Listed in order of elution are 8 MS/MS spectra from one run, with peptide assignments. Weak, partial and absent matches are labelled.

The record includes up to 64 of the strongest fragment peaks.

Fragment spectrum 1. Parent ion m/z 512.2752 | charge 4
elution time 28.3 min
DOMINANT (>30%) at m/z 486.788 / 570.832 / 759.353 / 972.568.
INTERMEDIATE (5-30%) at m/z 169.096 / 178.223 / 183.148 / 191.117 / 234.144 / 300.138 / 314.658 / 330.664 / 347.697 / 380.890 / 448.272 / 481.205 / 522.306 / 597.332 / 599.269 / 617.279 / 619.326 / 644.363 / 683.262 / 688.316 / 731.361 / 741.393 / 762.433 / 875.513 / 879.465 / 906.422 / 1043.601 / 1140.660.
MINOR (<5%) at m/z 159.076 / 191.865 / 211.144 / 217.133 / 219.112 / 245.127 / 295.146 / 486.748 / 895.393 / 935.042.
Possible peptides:
- C(cam)RVNSAAFPAPIEK(cam)TISK, 50%
- C(cam)RVNSAAFPAPIE(cam)KTISK, 25%
The site of the modification is ambiguous.
Ions assigned, assuming the first: [(159.076, "int. SA"), (169.096, "int. PA"), (183.148, "int. PI-CO"), (191.117, "int. AF-CO"), (211.144, "int. PI"), (217.133, "int. FP-CO"), (219.112, "int. AF"), (234.144, "y2+"), (245.127, "int. FP"), (300.138, "b5-H2O++"), (380.890, "y10+++"), (448.272, "y4+"), (486.788, "y8++"), (522.306, "y9++"), (570.832, "y10++"), (599.269, "b5-H2O+"), (617.279, "b5+"), (644.363, "y11++"), (688.316, "b6+"), (731.361, "a7+"), (759.353, "b7+"), (762.433, "y6+"), (875.513, "y7+"), (906.422, "b8+"), (972.568, "y8+"), (1043.601, "y9+"), (1140.660, "y10+")]

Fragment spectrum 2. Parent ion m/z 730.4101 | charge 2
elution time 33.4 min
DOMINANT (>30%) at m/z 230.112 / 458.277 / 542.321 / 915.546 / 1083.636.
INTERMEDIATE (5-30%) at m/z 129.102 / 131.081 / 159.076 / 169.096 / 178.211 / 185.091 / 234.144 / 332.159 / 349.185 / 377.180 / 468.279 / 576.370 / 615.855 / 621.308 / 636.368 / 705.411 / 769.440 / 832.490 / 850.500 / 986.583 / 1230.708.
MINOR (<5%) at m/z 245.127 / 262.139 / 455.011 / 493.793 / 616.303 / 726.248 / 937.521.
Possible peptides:
- SAAFPAPIEKTISK, 99%
Mods: none
Backbone bonds with an ion: 8 of 13
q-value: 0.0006
Ions assigned: [(129.102, "y1-H2O+"), (131.081, "a2+"), (159.076, "b2+"), (169.096, "int. PA"), (230.112, "b3+"), (234.144, "y2+"), (245.127, "int. FP"), (349.185, "a4+"), (377.180, "b4+"), (458.277, "y8++"), (468.279, "int. PIEK"), (493.793, "y9++"), (542.321, "y10++"), (576.370, "y5+"), (615.855, "y11++"), (636.368, "int. PAPIEK"), (705.411, "y6+"), (915.546, "y8+"), (986.583, "y9+"), (1083.636, "y10+"), (1230.708, "y11+")]

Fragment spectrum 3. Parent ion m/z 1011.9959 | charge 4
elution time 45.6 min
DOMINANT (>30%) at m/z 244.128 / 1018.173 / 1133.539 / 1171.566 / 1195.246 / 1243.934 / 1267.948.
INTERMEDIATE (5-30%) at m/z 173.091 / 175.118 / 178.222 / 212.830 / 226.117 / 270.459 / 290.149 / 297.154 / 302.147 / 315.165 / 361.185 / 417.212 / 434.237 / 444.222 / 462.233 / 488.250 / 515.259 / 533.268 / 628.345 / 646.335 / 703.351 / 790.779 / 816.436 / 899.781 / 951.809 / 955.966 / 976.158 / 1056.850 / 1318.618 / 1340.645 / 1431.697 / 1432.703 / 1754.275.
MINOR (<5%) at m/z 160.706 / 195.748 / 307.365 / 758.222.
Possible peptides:
- TAAAFALAC(cam)DQAGVPLQRYEHRADLPC(cam)GSTIGPMTAAR as its M+1 isotope, 85%
Mods: carbamidomethylation on C9 and carbamidomethylation on C27
Backbone bonds with an ion: 15 of 37
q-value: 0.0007
Species: Mycolicibacterium smegmatis
Ions assigned: [(173.091, "b2+"), (175.118, "y1+"), (226.117, "b3-H2O+"), (244.128, "b3+"), (290.149, "int. AAF"), (297.154, "b4-H2O+"), (315.165, "b4+"), (361.185, "int. AAAF"), (434.237, "a5+"), (444.222, "b5-H2O+"), (462.233, "b5+"), (515.259, "b6-H2O+"), (533.268, "b6+"), (628.345, "b7-H2O+"), (646.335, "y6+"), (703.351, "y7+"), (816.436, "y8+"), (899.781, "y24+++"), (951.809, "y26+++"), (955.966, "y18++"), (1018.173, "y28+++"), (1133.539, "b32+++"), (1243.934, "y34+++"), (1318.618, "y13+"), (1340.645, "y24-NH3++"), (1431.697, "y14+"), (1432.703, "y14+ 13C")]

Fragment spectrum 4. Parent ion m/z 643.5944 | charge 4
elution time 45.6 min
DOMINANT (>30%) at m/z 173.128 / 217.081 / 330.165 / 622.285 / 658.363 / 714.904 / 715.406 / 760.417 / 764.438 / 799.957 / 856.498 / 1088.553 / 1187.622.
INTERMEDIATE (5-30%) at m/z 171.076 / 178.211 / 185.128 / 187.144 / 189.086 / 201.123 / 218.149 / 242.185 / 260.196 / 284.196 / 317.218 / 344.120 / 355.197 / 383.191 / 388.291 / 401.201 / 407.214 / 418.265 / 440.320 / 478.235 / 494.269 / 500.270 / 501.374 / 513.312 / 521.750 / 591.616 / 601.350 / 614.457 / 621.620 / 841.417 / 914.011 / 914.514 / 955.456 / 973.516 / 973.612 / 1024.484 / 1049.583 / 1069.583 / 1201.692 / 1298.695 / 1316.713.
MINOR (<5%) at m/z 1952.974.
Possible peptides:
- SIVH(cam)PSYNSNTLNNDIMLIKLK, 70%
Ions assigned: [(173.128, "a2+"), (201.123, "b2+"), (242.185, "y2-H2O+"), (260.196, "y2+"), (344.120, "int. NND"), (388.291, "y3+"), (478.235, "b8++"), (494.269, "b4+"), (501.374, "y4+"), (521.750, "b9++"), (601.350, "y10++"), (614.457, "y5+"), (841.417, "b7+"), (955.456, "b8+"), (973.612, "y8+"), (1024.484, "b9-H2O+"), (1201.692, "y10+")]

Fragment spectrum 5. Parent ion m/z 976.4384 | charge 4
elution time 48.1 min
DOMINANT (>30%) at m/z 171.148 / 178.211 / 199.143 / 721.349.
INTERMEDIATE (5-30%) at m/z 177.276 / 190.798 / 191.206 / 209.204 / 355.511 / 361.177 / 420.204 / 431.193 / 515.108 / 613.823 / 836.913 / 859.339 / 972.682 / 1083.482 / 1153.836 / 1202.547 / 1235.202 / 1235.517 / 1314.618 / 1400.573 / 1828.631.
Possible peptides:
- VVDEDEDEDDIPKPDASRDTDAPDELDALPGFEGSK as its M+1 isotope, 60%
Ions assigned: [(171.148, "a2+"), (199.143, "b2+"), (361.177, "y7++"), (420.204, "y4+"), (431.193, "int. PGFE"), (721.349, "y7+"), (1153.836, "y32+++"), (1235.202, "y34+++"), (1314.618, "y25++")]

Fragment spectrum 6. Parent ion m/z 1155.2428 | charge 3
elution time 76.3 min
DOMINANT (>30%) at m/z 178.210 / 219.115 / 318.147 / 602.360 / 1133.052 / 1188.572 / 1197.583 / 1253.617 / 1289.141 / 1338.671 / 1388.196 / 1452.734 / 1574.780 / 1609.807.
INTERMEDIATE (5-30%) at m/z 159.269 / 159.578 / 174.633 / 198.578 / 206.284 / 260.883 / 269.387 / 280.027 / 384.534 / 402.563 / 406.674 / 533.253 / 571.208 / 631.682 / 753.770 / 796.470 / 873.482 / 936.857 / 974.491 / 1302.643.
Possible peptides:
- M(ox)VAGWQVVALQPYGGAWLNSW(diox)LDRDLGISGR, 25%
- M(ox)VAGWQVVALQPYGGAW(diox)LNSWLDRDLGISGR, 10%
The site of the modification is ambiguous.
Ions assigned, assuming the first: [(219.115, "a2+"), (318.147, "b3+"), (602.360, "y6+"), (873.482, "y8+"), (974.491, "y17++"), (1133.052, "y20++"), (1188.572, "y21-NH3++"), (1253.617, "y22++"), (1289.141, "y23++"), (1302.643, "y11-NH3+"), (1338.671, "y24++"), (1388.196, "y25++")]

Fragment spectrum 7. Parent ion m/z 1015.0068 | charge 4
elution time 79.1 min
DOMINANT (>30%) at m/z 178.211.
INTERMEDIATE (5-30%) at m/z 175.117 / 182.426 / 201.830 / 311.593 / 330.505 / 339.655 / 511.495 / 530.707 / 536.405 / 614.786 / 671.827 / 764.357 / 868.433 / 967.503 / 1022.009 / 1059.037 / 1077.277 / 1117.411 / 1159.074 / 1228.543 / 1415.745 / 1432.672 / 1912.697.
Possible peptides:
- ARPC(cam)DLTDLDAIDALVAEIESDHGGLDILVNNAGHSIR as its M+1 isotope, 60%
Ions assigned: [(175.117, "y1+"), (614.786, "b11++"), (764.357, "b14++"), (868.433, "y8+"), (967.503, "y9+"), (1059.037, "y20++"), (1159.074, "y22++"), (1228.543, "b11+")]

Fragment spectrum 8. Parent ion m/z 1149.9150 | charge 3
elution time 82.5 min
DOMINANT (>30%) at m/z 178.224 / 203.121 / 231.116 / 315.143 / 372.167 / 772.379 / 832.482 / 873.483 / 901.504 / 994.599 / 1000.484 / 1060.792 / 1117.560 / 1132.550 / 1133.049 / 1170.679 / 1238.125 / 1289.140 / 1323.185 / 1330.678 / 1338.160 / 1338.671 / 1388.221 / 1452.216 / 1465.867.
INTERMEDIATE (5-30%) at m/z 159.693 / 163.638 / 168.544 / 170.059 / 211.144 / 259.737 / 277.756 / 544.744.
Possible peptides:
- MVAGWQVVALQPYGGAW(diox)LNSWLDRDLGISGR, 15%
- MVAGWQVVALQPYGGAWLNSW(diox)LDRDLGISGR, 15%
The site of the modification is ambiguous.
Ions assigned, assuming the first: [(203.121, "a2+"), (231.116, "b2+"), (315.143, "int. AGW"), (372.167, "int. GWQ"), (772.379, "b7+"), (873.483, "y8+"), (1133.049, "y20++"), (1289.140, "y23++"), (1338.671, "y24++"), (1388.221, "y25++"), (1452.216, "y26++")]

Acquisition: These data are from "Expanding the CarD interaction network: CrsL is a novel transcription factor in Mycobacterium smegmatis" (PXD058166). Derived from Mycolicibacterium smegmatis. The proteins underwent trypsin digestion. For these measurements the instrument was Orbitrap Fusion Lumos and fragmentation was done by HCD.